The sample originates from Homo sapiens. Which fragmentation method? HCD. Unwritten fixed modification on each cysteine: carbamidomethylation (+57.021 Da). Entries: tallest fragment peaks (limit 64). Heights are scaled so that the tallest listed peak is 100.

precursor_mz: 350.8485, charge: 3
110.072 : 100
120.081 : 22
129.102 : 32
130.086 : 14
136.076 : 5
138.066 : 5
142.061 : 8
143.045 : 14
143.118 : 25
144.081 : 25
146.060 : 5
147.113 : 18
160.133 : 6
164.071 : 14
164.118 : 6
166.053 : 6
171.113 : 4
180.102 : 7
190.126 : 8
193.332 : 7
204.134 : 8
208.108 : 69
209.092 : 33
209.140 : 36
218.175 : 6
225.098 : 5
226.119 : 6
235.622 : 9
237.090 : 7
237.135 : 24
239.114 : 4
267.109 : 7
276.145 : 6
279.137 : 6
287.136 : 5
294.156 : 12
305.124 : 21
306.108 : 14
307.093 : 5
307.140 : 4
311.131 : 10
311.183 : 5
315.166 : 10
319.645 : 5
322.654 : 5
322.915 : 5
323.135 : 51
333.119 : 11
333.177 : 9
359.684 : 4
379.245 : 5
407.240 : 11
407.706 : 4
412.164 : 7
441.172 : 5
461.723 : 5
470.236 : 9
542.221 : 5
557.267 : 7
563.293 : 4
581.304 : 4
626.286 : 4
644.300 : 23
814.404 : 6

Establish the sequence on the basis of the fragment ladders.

The precursor at m/z 350.8485 with charge 3+ has a neutral mass of 1049.524 Da.

The y series goes from the C-terminus, and its starting value is water plus a proton (19.018):
y1 147.113: +128.095 = K
y2 204.134: +57.021 = G
y3 333.177: +129.043 = E
y4 470.236: +137.059 = H
y5 557.267: +87.031 = S
y6 644.300: +87.033 = S
y8 814.404: +170.104 = a gap consistent with A + V, or G + L/I
Intact peptide (MH+) less the final y ion: 236.13 = a gap consistent with H + V

For the b series, read from the N-terminus and start from a proton (1.007):
b2 237.135: +236.128 = a gap consistent with H + V
b3 294.156: +57.021 = G
b4 407.240: +113.084 = L/I
b6 581.304: +174.064 = possibly S + S

These steps get as far as <236.128>GLSSHEGK, leaving the gaps open. Read L as L or I.

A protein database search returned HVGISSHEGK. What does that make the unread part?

HV weighs 236.127, for the gap of 236.128.
Total: 1049.525 Da calculated, 1049.524 Da from the precursor.

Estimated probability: 99%
Explained peaks: 110.07 is immonium H, 129.10 is y1-H2O, 130.09 is y1-NH3, 143.12 is internal GI-CO, 147.11 is y1, 171.11 is internal GI, 204.13 is y2, 209.14 is a2, 225.10 is internal SH, 235.62 is y4(2+), 237.14 is b2, 239.11 is internal HE-CO, 267.11 is internal HE, 276.15 is b3-H2O, 279.14 is y5(2+), 294.16 is b3, 315.17 is y3-H2O, 322.65 is y6(2+), 333.18 is y3, 359.68 is b7(2+), 379.25 is a4, 407.24 is b4, 407.71 is y8(2+), 441.17 is internal SSHE, 470.24 is y4, 557.27 is y5, 563.29 is b6-H2O, 581.30 is b6, 626.29 is y6-H2O, 644.30 is y6, 814.40 is y8